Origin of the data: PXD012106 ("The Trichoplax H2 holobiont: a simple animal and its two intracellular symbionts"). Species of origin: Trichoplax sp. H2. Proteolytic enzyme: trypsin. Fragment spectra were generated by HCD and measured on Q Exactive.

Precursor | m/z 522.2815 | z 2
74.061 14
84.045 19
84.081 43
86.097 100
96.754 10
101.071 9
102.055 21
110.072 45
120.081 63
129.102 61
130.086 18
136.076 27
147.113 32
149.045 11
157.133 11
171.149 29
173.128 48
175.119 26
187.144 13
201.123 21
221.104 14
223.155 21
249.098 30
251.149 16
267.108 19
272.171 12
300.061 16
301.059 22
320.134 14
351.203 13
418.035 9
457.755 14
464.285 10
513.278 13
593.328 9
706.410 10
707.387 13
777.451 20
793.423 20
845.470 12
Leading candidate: EHALEIGFK (confidence 99%)
Formula: C48H74N12O14
Monoisotopic mass: 1042.5447 Da
Intensity explained: 60%
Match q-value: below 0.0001
Observed mass: 1042.548 Da
Residues whose order the peaks leave open: G7-F8
Annotation: 84.045 [E-H2O immonium]; 84.081 [K-NH3 immonium]; 86.097 [L/I immonium]; 102.055 [a1]; 110.072 [H immonium]; 120.081 [F immonium]; 129.102 [y1-H2O]; 130.086 [y1-NH3]; 147.113 [y1]; 249.098 [b2-H2O]; 267.108 [b2]; 320.134 [b3-H2O]; 351.203 [y3]; 457.755 [y8++]; 464.285 [y4]; 513.278 [parent-H2O++]; 593.328 [y5]; 706.410 [y6]; 777.451 [y7]